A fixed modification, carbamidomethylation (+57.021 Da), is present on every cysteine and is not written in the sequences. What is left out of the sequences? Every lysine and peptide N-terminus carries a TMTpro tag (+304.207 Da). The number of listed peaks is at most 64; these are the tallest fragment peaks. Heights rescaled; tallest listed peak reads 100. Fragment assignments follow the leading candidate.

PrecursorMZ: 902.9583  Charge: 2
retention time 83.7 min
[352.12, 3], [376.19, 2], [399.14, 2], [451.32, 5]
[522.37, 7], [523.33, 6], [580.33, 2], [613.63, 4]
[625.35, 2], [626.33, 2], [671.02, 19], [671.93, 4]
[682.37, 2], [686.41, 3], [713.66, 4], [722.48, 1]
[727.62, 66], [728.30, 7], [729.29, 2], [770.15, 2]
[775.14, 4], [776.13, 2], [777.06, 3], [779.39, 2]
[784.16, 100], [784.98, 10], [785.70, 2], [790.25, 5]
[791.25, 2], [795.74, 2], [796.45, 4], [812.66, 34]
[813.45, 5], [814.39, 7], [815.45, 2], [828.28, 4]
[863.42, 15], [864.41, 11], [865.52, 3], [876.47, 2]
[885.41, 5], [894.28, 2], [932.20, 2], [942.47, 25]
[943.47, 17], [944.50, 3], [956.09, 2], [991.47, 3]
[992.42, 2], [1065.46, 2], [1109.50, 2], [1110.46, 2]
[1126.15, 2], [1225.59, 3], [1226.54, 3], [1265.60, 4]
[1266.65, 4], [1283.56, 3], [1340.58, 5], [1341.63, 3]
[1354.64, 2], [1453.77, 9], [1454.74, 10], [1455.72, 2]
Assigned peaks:
m/z 352.12: y3
m/z 376.19: b1
m/z 523.33: b2
m/z 580.33: y5
m/z 686.41: b3
m/z 796.45: b4-18
m/z 814.39: b4
m/z 815.45: b4 iso1
m/z 863.42: y8
m/z 942.47: b5
m/z 943.47: b5 iso1
m/z 991.47: y9
m/z 1225.59: b8
m/z 1265.60: y11-17
m/z 1340.58: b9
m/z 1341.63: b9 iso1
m/z 1453.77: b10
m/z 1454.74: b10 iso1
Plausible peptides:
  AFYQQPDADIIGY (good)
Modified residues: only the fixed ones | Elemental formula: C78[13C]7H122N16[15N]2O25 | Calculated monoisotopic mass: 1803.9004 Da | Precursor error: +0.9 ppm | Cleavages seen: 8 of 12 | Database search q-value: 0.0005 | Termini: one end was not made by the enzyme | Residues the ladder does not order: P6-A8, I11-Y13

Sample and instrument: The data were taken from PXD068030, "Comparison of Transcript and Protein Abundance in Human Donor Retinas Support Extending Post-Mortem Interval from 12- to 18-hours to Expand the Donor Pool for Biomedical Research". The sample was sourced from Homo sapiens. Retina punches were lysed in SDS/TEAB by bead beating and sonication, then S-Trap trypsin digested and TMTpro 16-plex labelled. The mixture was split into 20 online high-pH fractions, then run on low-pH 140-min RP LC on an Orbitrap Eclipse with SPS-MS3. Sample conditions: material: retina (macular punch inferior to fovea); mixed in multiplex: post-mortem interval 12 h and 18 h, 7 donors; fraction: high pH fraction 21% acetonitrile. The proteins had been digested by trypsin. MS/MS on Orbitrap Eclipse, fragmentation by CID. Fragment m/z values are accurate only to about 0.5.